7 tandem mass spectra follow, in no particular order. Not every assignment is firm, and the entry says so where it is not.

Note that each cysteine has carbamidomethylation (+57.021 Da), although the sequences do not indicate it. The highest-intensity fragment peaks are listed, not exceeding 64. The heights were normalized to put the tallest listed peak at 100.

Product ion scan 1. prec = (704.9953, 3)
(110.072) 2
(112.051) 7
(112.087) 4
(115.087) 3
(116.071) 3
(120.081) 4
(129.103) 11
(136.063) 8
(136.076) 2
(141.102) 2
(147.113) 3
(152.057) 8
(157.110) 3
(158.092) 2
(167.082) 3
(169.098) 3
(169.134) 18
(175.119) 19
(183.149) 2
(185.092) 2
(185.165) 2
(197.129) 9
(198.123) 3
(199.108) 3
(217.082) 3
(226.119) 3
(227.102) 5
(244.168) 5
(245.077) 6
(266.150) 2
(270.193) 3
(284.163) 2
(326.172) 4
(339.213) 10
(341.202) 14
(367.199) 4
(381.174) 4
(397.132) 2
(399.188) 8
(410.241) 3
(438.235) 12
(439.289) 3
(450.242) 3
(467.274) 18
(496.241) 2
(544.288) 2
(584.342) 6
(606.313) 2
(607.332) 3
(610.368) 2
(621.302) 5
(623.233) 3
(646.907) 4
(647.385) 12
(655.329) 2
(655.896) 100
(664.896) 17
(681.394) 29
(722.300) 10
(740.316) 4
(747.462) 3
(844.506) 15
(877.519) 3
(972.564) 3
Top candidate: DESTPEVPVS(ph)DPVPPTAAPK, probability 0.45 or DEST(ph)PEVPVSDPVPPTAAPK, probability 0.35 or DES(ph)TPEVPVSDPVPPTAAPK, probability 0.10
Protein's organism: Neurospora crassa
Annotated peaks, assuming the first:
(110.072) 2 <?>
(112.051) 7 <?>
(112.087) 4 <?>
(115.087) 3 <?>
(116.071) 3 <?>
(120.081) 4 <?>
(129.103) 11 <y(1)-18>
(136.063) 8 <?>
(136.076) 2 <?>
(141.102) 2 <?>
(147.113) 3 <y(1)>
(152.057) 8 <?>
(157.110) 3 <?>
(158.092) 2 <?>
(167.082) 3 <?>
(169.098) 3 <?>
(169.134) 18 <?>
(175.119) 19 <?>
(183.149) 2 <?>
(185.092) 2 <?>
(185.165) 2 <?>
(197.129) 9 <?>
(198.123) 3 <?>
(199.108) 3 <?>
(217.082) 3 <a(2)>
(226.119) 3 <?>
(227.102) 5 <?>
(244.168) 5 <y(2)>
(245.077) 6 <b(2)>
(266.150) 2 <?>
(270.193) 3 <?>
(284.163) 2 <y(6)-17^2+>
(326.172) 4 <?>
(339.213) 10 <?>
(341.202) 14 <y(7)^2+>
(367.199) 4 <?>
(381.174) 4 <?>
(397.132) 2 <?>
(399.188) 8 <?>
(410.241) 3 <?>
(438.235) 12 <?>
(439.289) 3 <?>
(450.242) 3 <?>
(467.274) 18 <?>
(496.241) 2 <?>
(544.288) 2 <?>
(584.342) 6 <y(6)>
(606.313) 2 <?>
(607.332) 3 <?>
(610.368) 2 <?>
(621.302) 5 <y(12)-17^2+>
(623.233) 3 <?>
(646.907) 4 <?>
(647.385) 12 <?>
(655.329) 2 <?>
(655.896) 100 <?>
(664.896) 17 <?>
(681.394) 29 <y(7)>
(722.300) 10 <?>
(740.316) 4 <b(7)-18>
(747.462) 3 <?>
(844.506) 15 <?>
(877.519) 3 <y(9)>
(972.564) 3 <?>

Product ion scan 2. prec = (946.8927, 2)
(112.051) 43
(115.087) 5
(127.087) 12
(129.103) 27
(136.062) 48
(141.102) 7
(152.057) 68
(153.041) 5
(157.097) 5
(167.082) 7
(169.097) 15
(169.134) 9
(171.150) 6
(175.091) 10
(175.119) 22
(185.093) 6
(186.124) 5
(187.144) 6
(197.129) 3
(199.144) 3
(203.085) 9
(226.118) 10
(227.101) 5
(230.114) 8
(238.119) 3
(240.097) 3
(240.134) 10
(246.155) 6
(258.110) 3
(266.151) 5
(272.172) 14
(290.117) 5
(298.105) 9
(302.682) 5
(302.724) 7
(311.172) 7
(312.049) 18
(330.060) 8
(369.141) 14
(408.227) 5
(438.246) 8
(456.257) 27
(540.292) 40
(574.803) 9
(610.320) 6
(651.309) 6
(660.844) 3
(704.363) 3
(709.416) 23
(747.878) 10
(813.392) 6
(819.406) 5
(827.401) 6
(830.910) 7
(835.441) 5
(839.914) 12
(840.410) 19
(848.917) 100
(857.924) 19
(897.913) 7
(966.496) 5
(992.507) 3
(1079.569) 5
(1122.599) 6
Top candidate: AMSSTAS(ph)PFGS(ph)PRPSPR, probability 0.45 or AMSS(ph)TASPFGS(ph)PRPSPR, probability 0.30 or AMSST(ph)ASPFGS(ph)PRPSPR, probability 0.15
Protein's organism: Neurospora crassa
Annotated peaks, assuming the first:
(112.051) 43 <?>
(115.087) 5 <?>
(127.087) 12 <?>
(129.103) 27 <?>
(136.062) 48 <?>
(141.102) 7 <?>
(152.057) 68 <?>
(153.041) 5 <?>
(157.097) 5 <?>
(167.082) 7 <?>
(169.097) 15 <?>
(169.134) 9 <?>
(171.150) 6 <?>
(175.091) 10 <a(2)>
(175.119) 22 <y(1)>
(185.093) 6 <?>
(186.124) 5 <?>
(187.144) 6 <?>
(197.129) 3 <?>
(199.144) 3 <?>
(203.085) 9 <b(2)>
(226.118) 10 <?>
(227.101) 5 <?>
(230.114) 8 <?>
(238.119) 3 <?>
(240.097) 3 <?>
(240.134) 10 <?>
(246.155) 6 <?>
(258.110) 3 <?>
(266.151) 5 <?>
(272.172) 14 <y(2)>
(290.117) 5 <b(3)>
(298.105) 9 <?>
(302.682) 5 <?>
(302.724) 7 <?>
(311.172) 7 <?>
(312.049) 18 <?>
(330.060) 8 <?>
(369.141) 14 <?>
(408.227) 5 <?>
(438.246) 8 <y(4)-18>
(456.257) 27 <y(4)>
(540.292) 40 <y(10)-98^2+>
(574.803) 9 <?>
(610.320) 6 <?>
(651.309) 6 <?>
(660.844) 3 <?>
(704.363) 3 <?>
(709.416) 23 <y(6)>
(747.878) 10 <?>
(813.392) 6 <?>
(819.406) 5 <?>
(827.401) 6 <?>
(830.910) 7 <?>
(835.441) 5 <?>
(839.914) 12 <?>
(840.410) 19 <?>
(848.917) 100 <?>
(857.924) 19 <?>
(897.913) 7 <?>
(966.496) 5 <?>
(992.507) 3 <?>
(1079.569) 5 <y(10)-98>
(1122.599) 6 <?>

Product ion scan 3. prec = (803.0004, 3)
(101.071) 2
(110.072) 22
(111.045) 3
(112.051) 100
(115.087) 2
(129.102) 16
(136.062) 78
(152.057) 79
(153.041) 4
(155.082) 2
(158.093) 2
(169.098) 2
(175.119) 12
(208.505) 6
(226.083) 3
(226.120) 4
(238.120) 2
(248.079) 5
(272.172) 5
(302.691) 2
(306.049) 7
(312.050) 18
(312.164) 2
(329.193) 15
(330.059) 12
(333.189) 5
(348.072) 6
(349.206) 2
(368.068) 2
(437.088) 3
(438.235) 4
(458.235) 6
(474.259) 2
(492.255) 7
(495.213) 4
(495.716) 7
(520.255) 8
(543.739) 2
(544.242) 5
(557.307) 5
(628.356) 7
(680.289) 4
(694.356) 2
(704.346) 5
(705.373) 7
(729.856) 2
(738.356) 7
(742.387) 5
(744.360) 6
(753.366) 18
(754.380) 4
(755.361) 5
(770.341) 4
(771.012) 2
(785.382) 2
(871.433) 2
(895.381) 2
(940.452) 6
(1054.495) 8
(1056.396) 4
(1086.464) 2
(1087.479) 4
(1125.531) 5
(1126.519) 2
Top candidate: (pyro)-QSALHCTCDKANS(ph)ENAVEGPR, probability 0.99
Modifications: cyclisation to pyroglutamate on the N-terminus and phosphorylation on S13
Protein's organism: Neurospora crassa
Annotated peaks:
(101.071) 2 <Q immonium>
(110.072) 22 <H immonium>
(111.045) 3 <?>
(112.051) 100 <?>
(115.087) 2 <?>
(129.102) 16 <?>
(136.062) 78 <?>
(152.057) 79 <?>
(153.041) 4 <?>
(155.082) 2 <?>
(158.093) 2 <y(1)-17>
(169.098) 2 <?>
(175.119) 12 <y(1)>
(208.505) 6 <?>
(226.083) 3 <?>
(226.120) 4 <?>
(238.120) 2 <?>
(248.079) 5 <?>
(272.172) 5 <y(2)>
(302.691) 2 <?>
(306.049) 7 <?>
(312.050) 18 <?>
(312.164) 2 <y(3)-17>
(329.193) 15 <y(3)>
(330.059) 12 <?>
(333.189) 5 <?>
(348.072) 6 <?>
(349.206) 2 <?>
(368.068) 2 <?>
(437.088) 3 <?>
(438.235) 4 <?>
(458.235) 6 <y(4)>
(474.259) 2 <?>
(492.255) 7 <a(5)>
(495.213) 4 <?>
(495.716) 7 <?>
(520.255) 8 <b(5)>
(543.739) 2 <?>
(544.242) 5 <?>
(557.307) 5 <y(5)>
(628.356) 7 <?>
(680.289) 4 <b(6)>
(694.356) 2 <?>
(704.346) 5 <?>
(705.373) 7 <?>
(729.856) 2 <?>
(738.356) 7 <?>
(742.387) 5 <y(7)>
(744.360) 6 <?>
(753.366) 18 <?>
(754.380) 4 <?>
(755.361) 5 <?>
(770.341) 4 <parent-98^3+>
(771.012) 2 <?>
(785.382) 2 <?>
(871.433) 2 <y(8)>
(895.381) 2 <y(16)-98^2+>
(940.452) 6 <y(9)-98>
(1054.495) 8 <y(10)-98>
(1056.396) 4 <b(9)>
(1086.464) 2 <?>
(1087.479) 4 <?>
(1125.531) 5 <y(11)-98>
(1126.519) 2 <?>

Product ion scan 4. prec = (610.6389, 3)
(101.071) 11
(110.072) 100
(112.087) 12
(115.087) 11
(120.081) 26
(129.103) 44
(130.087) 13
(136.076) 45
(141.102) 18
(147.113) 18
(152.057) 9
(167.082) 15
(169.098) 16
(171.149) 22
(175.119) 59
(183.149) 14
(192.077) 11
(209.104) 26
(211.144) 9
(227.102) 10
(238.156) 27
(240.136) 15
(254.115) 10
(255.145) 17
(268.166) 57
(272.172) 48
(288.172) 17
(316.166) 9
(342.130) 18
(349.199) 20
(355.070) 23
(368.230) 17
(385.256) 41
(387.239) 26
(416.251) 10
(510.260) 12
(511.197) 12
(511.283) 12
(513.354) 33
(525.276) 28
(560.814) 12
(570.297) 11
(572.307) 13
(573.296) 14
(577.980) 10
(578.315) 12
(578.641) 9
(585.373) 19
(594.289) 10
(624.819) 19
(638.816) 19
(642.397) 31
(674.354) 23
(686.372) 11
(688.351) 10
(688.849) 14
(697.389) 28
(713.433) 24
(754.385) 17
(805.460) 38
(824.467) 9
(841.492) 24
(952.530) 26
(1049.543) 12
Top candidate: RASVSS(ph)PSHQQSIPLR, probability 0.35 or RASVSSPS(ph)HQQSIPLR, probability 0.30 or RASVS(ph)SPSHQQSIPLR, probability 0.15 or RAS(ph)VSSPSHQQSIPLR, probability 0.10
Protein's organism: Neurospora crassa
Annotated peaks, assuming the first:
(101.071) 11 <Q immonium>
(110.072) 100 <H immonium>
(112.087) 12 <R-17 immonium>
(115.087) 11 <?>
(120.081) 26 <?>
(129.103) 44 <?>
(130.087) 13 <?>
(136.076) 45 <?>
(141.102) 18 <?>
(147.113) 18 <?>
(152.057) 9 <?>
(167.082) 15 <?>
(169.098) 16 <?>
(171.149) 22 <?>
(175.119) 59 <y(1)>
(183.149) 14 <?>
(192.077) 11 <?>
(209.104) 26 <?>
(211.144) 9 <?>
(227.102) 10 <?>
(238.156) 27 <?>
(240.136) 15 <?>
(254.115) 10 <?>
(255.145) 17 <?>
(268.166) 57 <?>
(272.172) 48 <?>
(288.172) 17 <?>
(316.166) 9 <?>
(342.130) 18 <?>
(349.199) 20 <?>
(355.070) 23 <?>
(368.230) 17 <y(3)-17>
(385.256) 41 <y(3)>
(387.239) 26 <?>
(416.251) 10 <?>
(510.260) 12 <b(10)-98^2+>
(511.197) 12 <?>
(511.283) 12 <?>
(513.354) 33 <?>
(525.276) 28 <?>
(560.814) 12 <?>
(570.297) 11 <b(6)-98>
(572.307) 13 <?>
(573.296) 14 <?>
(577.980) 10 <parent-98^3+>
(578.315) 12 <parent-98^3+ M+1>
(578.641) 9 <?>
(585.373) 19 <y(5)>
(594.289) 10 <?>
(624.819) 19 <?>
(638.816) 19 <?>
(642.397) 31 <?>
(674.354) 23 <?>
(686.372) 11 <?>
(688.351) 10 <?>
(688.849) 14 <?>
(697.389) 28 <?>
(713.433) 24 <y(6)>
(754.385) 17 <b(8)-98>
(805.460) 38 <?>
(824.467) 9 <y(7)-17>
(841.492) 24 <y(7)>
(952.530) 26 <?>
(1049.543) 12 <?>

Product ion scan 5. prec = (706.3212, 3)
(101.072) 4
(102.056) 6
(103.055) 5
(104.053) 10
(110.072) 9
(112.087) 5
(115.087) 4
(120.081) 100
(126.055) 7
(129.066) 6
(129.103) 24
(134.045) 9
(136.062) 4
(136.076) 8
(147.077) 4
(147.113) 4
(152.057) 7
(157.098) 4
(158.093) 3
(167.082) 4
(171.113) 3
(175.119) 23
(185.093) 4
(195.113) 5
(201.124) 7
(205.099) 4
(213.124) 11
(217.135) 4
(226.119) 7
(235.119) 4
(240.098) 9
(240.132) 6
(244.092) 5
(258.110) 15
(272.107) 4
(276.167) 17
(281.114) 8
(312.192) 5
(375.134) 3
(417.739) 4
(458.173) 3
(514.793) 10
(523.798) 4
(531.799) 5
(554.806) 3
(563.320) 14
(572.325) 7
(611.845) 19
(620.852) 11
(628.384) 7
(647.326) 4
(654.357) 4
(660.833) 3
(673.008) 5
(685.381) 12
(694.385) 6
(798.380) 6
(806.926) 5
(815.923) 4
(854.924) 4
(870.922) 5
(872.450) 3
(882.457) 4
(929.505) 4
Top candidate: SSTMGADFPPPPS(ph)PHSLRR, probability 0.70 or SSTMGADFPPPPSPHS(ph)LRR, probability 0.20
Protein's organism: Neurospora crassa
Annotated peaks, assuming the first:
(101.072) 4 <internal-GA-28>
(102.056) 6 <?>
(103.055) 5 <?>
(104.053) 10 <M immonium>
(110.072) 9 <H immonium>
(112.087) 5 <R-17 immonium>
(115.087) 4 <?>
(120.081) 100 <F immonium>
(126.055) 7 <?>
(129.066) 6 <internal-GA>
(129.103) 24 <?>
(134.045) 9 <?>
(136.062) 4 <?>
(136.076) 8 <?>
(147.077) 4 <a(2)>
(147.113) 4 <?>
(152.057) 7 <?>
(157.098) 4 <?>
(158.093) 3 <y(1)-17>
(167.082) 4 <?>
(171.113) 3 <?>
(175.119) 23 <y(1)>
(185.093) 4 <?>
(195.113) 5 <internal-PP>
(201.124) 7 <internal-SL>
(205.099) 4 <?>
(213.124) 11 <?>
(217.135) 4 <?>
(226.119) 7 <?>
(235.119) 4 <internal-PH>
(240.098) 9 <?>
(240.132) 6 <?>
(244.092) 5 <internal-GAD>
(258.110) 15 <b(3)-18>
(272.107) 4 <?>
(276.167) 17 <?>
(281.114) 8 <?>
(312.192) 5 <?>
(375.134) 3 <internal-MGAD>
(417.739) 4 <y(7)-98^2+>
(458.173) 3 <?>
(514.793) 10 <y(9)-98^2+>
(523.798) 4 <?>
(531.799) 5 <?>
(554.806) 3 <?>
(563.320) 14 <y(10)-98^2+>
(572.325) 7 <?>
(611.845) 19 <y(11)-98^2+>
(620.852) 11 <?>
(628.384) 7 <?>
(647.326) 4 <?>
(654.357) 4 <?>
(660.833) 3 <y(11)^2+>
(673.008) 5 <?>
(685.381) 12 <y(12)-98^2+>
(694.385) 6 <?>
(798.380) 6 <?>
(806.926) 5 <y(15)-98^2+>
(815.923) 4 <?>
(854.924) 4 <?>
(870.922) 5 <?>
(872.450) 3 <y(16)-98^2+>
(882.457) 4 <?>
(929.505) 4 <?>

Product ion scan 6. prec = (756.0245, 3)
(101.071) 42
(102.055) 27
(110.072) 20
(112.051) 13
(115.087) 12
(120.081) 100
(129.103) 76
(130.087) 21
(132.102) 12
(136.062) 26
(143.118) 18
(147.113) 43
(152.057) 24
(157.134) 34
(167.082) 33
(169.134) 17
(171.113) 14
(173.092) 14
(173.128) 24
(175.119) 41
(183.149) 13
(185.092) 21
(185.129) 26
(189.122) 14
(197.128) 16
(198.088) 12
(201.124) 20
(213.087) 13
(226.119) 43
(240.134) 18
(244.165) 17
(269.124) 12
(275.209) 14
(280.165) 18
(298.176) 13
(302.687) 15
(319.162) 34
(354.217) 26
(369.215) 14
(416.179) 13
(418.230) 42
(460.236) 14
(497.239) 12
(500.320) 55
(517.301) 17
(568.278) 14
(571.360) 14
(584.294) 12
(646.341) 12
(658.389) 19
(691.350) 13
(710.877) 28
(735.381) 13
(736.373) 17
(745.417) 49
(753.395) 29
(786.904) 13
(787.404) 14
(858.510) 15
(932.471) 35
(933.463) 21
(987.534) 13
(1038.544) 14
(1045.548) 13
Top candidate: LAQS(ph)FTSTDFTELSSAPQKK, probability 0.40 or LAQSFTS(ph)TDFTELSSAPQKK, probability 0.15 or LAQSFT(ph)STDFTELSSAPQKK, probability 0.15 or LAQSFTSTDFT(ph)ELSSAPQKK, probability 0.10 or anything else, probability 0.20
Annotated peaks, assuming the first:
(101.071) 42 <Q immonium>
(102.055) 27 <E immonium>
(110.072) 20 <?>
(112.051) 13 <?>
(115.087) 12 <?>
(120.081) 100 <F immonium>
(129.103) 76 <y(1)-18>
(130.087) 21 <y(1)-17>
(132.102) 12 <?>
(136.062) 26 <?>
(143.118) 18 <?>
(147.113) 43 <y(1)>
(152.057) 24 <?>
(157.134) 34 <a(2)>
(167.082) 33 <?>
(169.134) 17 <?>
(171.113) 14 <?>
(173.092) 14 <?>
(173.128) 24 <?>
(175.119) 41 <?>
(183.149) 13 <?>
(185.092) 21 <?>
(185.129) 26 <b(2)>
(189.122) 14 <?>
(197.128) 16 <?>
(198.088) 12 <?>
(201.124) 20 <?>
(213.087) 13 <?>
(226.119) 43 <?>
(240.134) 18 <?>
(244.165) 17 <?>
(269.124) 12 <?>
(275.209) 14 <y(2)>
(280.165) 18 <?>
(298.176) 13 <?>
(302.687) 15 <?>
(319.162) 34 <?>
(354.217) 26 <internal-PQK>
(369.215) 14 <?>
(416.179) 13 <?>
(418.230) 42 <?>
(460.236) 14 <?>
(497.239) 12 <?>
(500.320) 55 <y(4)>
(517.301) 17 <?>
(568.278) 14 <?>
(571.360) 14 <y(5)>
(584.294) 12 <?>
(646.341) 12 <?>
(658.389) 19 <y(6)>
(691.350) 13 <?>
(710.877) 28 <?>
(735.381) 13 <?>
(736.373) 17 <?>
(745.417) 49 <y(7)>
(753.395) 29 <?>
(786.904) 13 <?>
(787.404) 14 <?>
(858.510) 15 <y(8)>
(932.471) 35 <?>
(933.463) 21 <?>
(987.534) 13 <y(9)>
(1038.544) 14 <?>
(1045.548) 13 <?>

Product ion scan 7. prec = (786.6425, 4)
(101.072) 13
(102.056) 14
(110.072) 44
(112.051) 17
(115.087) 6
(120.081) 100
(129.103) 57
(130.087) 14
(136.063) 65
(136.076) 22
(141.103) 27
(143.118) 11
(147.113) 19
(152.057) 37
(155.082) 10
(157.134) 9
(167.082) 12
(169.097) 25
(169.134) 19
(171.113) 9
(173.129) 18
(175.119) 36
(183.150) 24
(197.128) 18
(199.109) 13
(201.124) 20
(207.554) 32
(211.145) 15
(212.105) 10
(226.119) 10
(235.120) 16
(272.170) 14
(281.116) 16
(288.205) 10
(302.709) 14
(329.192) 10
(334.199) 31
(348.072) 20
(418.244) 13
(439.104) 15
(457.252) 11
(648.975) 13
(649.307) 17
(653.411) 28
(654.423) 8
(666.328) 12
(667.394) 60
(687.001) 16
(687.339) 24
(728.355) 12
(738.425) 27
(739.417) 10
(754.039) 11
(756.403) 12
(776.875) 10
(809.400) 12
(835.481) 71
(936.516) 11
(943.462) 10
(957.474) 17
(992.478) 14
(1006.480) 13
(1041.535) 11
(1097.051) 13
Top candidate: KSS(ph)RVTDFPTEDDRPSLPVTPAPIQGPR, probability 0.40 or KS(ph)SRVTDFPTEDDRPSLPVTPAPIQGPR, probability 0.25 or KSSRVT(ph)DFPTEDDRPSLPVTPAPIQGPR, probability 0.15 or anything else, probability 0.20
Protein's organism: Neurospora crassa
Annotated peaks, assuming the first:
(101.072) 13 <Q immonium>
(102.056) 14 <E immonium>
(110.072) 44 <?>
(112.051) 17 <?>
(115.087) 6 <?>
(120.081) 100 <F immonium>
(129.103) 57 <?>
(130.087) 14 <?>
(136.063) 65 <?>
(136.076) 22 <?>
(141.103) 27 <?>
(143.118) 11 <?>
(147.113) 19 <?>
(152.057) 37 <?>
(155.082) 10 <?>
(157.134) 9 <?>
(167.082) 12 <?>
(169.097) 25 <?>
(169.134) 19 <?>
(171.113) 9 <?>
(173.129) 18 <?>
(175.119) 36 <y(1)>
(183.150) 24 <?>
(197.128) 18 <?>
(199.109) 13 <b(2)-17>
(201.124) 20 <?>
(207.554) 32 <?>
(211.145) 15 <?>
(212.105) 10 <?>
(226.119) 10 <?>
(235.120) 16 <?>
(272.170) 14 <y(2)>
(281.116) 16 <?>
(288.205) 10 <?>
(302.709) 14 <?>
(329.192) 10 <y(3)>
(334.199) 31 <y(6)^2+>
(348.072) 20 <?>
(418.244) 13 <y(8)^2+>
(439.104) 15 <?>
(457.252) 11 <y(4)>
(648.975) 13 <?>
(649.307) 17 <?>
(653.411) 28 <?>
(654.423) 8 <?>
(666.328) 12 <?>
(667.394) 60 <y(6)>
(687.001) 16 <?>
(687.339) 24 <?>
(728.355) 12 <?>
(738.425) 27 <y(7)>
(739.417) 10 <?>
(754.039) 11 <?>
(756.403) 12 <b(7)-98>
(776.875) 10 <?>
(809.400) 12 <?>
(835.481) 71 <y(8)>
(936.516) 11 <y(9)>
(943.462) 10 <?>
(957.474) 17 <b(17)-98^2+>
(992.478) 14 <?>
(1006.480) 13 <?>
(1041.535) 11 <?>
(1097.051) 13 <?>

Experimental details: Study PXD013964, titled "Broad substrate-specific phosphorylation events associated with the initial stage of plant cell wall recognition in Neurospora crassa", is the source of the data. The sample was prepared from Neurospora crassa. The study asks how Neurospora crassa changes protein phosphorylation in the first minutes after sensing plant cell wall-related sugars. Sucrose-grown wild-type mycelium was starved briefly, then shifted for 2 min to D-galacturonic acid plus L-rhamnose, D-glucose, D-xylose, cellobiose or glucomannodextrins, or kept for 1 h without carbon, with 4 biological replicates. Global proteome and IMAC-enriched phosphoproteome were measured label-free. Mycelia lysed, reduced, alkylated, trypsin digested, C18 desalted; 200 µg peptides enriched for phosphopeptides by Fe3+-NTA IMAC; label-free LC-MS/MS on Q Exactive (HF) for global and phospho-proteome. Proteins were proteolysed with trypsin.